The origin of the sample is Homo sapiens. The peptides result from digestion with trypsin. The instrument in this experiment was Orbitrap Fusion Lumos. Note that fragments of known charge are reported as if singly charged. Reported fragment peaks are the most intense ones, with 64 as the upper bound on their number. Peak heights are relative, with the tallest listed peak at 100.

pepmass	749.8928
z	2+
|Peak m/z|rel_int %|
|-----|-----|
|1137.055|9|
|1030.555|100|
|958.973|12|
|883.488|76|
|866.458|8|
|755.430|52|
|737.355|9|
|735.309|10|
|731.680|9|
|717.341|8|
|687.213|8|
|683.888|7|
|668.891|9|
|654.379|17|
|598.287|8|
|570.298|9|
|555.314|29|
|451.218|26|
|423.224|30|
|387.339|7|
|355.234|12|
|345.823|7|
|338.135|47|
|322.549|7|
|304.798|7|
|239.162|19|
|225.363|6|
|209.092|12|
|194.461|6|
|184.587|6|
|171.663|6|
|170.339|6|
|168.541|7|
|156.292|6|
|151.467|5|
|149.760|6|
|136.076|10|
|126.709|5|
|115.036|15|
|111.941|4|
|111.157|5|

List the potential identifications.
EPELFQTVAEGLR(+10), confident, 99%

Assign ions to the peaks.
* 355.234 = y3
* 555.314 = y5
* 654.379 = y6
* 755.430 = y7
* 883.488 = y8
* 1030.555 = y9
* 866.458 = y8-17
* 209.092 = b2-18
* 338.135 = b3-18
* 451.218 = b4-18
* 598.287 = b5-18

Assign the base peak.
Assignment for m/z 1030.555: y9, i.e. the last 9 residues (FQTVAEGLR), charge 1+.

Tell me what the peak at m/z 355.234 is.
The peak at m/z 355.234 is y3: the last 3 residues (GLR), charge 1+.

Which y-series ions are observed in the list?
y3, y5, y6, y7, y8 and y9.